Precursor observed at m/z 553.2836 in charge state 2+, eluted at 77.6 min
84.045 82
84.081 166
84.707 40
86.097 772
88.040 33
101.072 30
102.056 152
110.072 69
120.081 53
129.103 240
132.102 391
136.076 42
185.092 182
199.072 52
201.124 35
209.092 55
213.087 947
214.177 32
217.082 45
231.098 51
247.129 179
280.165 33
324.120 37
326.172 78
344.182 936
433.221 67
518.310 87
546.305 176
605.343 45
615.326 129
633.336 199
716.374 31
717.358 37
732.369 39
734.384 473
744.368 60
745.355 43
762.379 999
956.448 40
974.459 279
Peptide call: REFLSEPDL
How sure: 99%
Competing matches: none
Modifications: none | Chemical formula: C49H76N12O17 | Theoretical neutral mass: 1104.5451 Da | Error: +6.8 ppm | Bond coverage: 6 of 8 | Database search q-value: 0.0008 | Protein's organism: Homo sapiens | Observed mass: 1104.553 Da
Assignments:
84.045 82 E-H2O immonium
84.081 166 unassigned
84.707 40 unassigned
86.097 772 L/I immonium
88.040 33 D immonium
101.072 30 unassigned
102.056 152 E immonium
110.072 69 unassigned
120.081 53 F immonium
129.103 240 unassigned
132.102 391 y1
136.076 42 unassigned
185.092 182 int(PD-CO)
199.072 52 int(SE-H2O)
201.124 35 int(LS)
209.092 55 unassigned
213.087 947 int(PD)
214.177 32 unassigned
217.082 45 int(SE)
231.098 51 unassigned
247.129 179 y2
280.165 33 unassigned
324.120 37 unassigned
326.172 78 y3-H2O
344.182 936 y3
433.221 67 b3
518.310 87 a4
546.305 176 b4
605.343 45 a5
615.326 129 b5-H2O
633.336 199 b5
716.374 31 unassigned
717.358 37 unassigned
732.369 39 unassigned
734.384 473 a6
744.368 60 b6-H2O
745.355 43 b6-NH3
762.379 999 b6
956.448 40 b8-H2O
974.459 279 b8

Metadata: The biological source of the sample is Homo sapiens. Conditions of this sample: strain: HAP1; material: cultured cells; extract: HLA class I immunopeptides (W6/32 immunoprecipitation). A protease was not used on the sample before the peptides were measured. Recorded with HCD fragmentation (instrument: Q Exactive HF).